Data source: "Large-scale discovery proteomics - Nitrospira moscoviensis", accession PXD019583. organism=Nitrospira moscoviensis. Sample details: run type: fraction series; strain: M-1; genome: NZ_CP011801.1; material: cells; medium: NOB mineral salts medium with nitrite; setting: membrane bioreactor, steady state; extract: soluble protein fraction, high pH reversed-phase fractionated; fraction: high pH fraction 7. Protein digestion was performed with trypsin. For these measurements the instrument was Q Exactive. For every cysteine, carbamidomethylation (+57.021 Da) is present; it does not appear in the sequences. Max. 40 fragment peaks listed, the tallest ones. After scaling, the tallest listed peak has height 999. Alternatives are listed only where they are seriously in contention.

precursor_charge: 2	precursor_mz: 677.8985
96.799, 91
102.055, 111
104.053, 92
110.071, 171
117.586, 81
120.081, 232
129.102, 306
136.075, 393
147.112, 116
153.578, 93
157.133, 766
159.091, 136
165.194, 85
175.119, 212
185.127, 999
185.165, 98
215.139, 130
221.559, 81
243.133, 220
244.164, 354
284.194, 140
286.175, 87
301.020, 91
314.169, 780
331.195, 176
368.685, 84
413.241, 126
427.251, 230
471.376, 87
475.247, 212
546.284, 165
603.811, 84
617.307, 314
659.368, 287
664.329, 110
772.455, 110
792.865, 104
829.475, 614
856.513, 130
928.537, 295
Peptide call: ALELVGLLAGSSPK
Certainty: 0.99
Competing matches: n/a
PTMs: none
Chemical formula: C61H107N15O19
Calculated monoisotopic mass: 1353.7868 Da
Error: -3.2 ppm
Matched intensity: 68%
Cleavages seen: 11 of 13
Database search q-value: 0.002
Protein match: Uncharacterized protein (NITMOv2_4574, A0A0K2GK18)
Location: 62-75
Assigned peaks:
  185.127 b2
  314.169 b3
  157.133 a2
  829.475 y9
  244.164 y2
  129.102 y1-H2O
  928.537 y10
  659.368 y7
  427.251 b4
  243.133 int LE
  475.247 y5
  331.195 y3
  546.284 y6
  284.194 int GLL
  215.139 int LE-CO
  147.112 y1
  102.055 immonium E
  772.455 y8
  286.175 a3